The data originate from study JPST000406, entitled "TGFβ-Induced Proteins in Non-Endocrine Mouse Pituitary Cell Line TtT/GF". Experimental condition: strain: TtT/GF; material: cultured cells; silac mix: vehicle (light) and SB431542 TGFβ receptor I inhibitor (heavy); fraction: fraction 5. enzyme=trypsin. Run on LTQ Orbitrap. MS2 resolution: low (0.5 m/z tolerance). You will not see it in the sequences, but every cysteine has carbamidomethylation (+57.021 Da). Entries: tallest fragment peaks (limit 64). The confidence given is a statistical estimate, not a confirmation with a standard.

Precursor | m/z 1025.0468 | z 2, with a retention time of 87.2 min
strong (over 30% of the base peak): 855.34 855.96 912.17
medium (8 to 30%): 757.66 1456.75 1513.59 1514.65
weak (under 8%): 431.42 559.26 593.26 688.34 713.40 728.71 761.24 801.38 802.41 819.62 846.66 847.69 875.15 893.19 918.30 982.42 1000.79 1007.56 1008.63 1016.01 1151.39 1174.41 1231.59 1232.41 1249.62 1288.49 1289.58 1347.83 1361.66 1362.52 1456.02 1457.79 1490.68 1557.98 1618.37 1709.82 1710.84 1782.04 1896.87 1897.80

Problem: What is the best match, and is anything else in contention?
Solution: LILPVGPAGGNQMLEQYDK(+6)
Confidence in the match: 0.99

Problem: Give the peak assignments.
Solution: 559.26 y4 | 593.26 b6 | 688.34 y5 | 757.66 y14 2+ | 801.38 y6 | 802.41 y6 isotope | 855.34 y16 2+ | 912.17 y17 2+ | 1288.49 y11 | 1289.58 y11 isotope | 1361.66 b14 | 1456.75 y13 | 1457.79 y13 isotope | 1490.68 b15 | 1513.59 y14 | 1514.65 y14 isotope | 1709.82 y16 | 1710.84 y16 isotope | 1896.87 b18 | 1897.80 b18 isotope

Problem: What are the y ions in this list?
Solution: y4, y5, y6, y11, y13, y14, y16 and y17.

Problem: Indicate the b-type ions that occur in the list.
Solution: b6, b14, b15 and b18.

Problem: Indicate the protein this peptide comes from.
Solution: Protein-L-isoaspartate(D-aspartate) O-methyltransferase (Pcmt1, P23506), residues 179 to 197.

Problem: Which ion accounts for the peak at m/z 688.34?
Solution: Assignment for m/z 688.34: y5, i.e. the last 5 residues (EQYDK), charge 1+.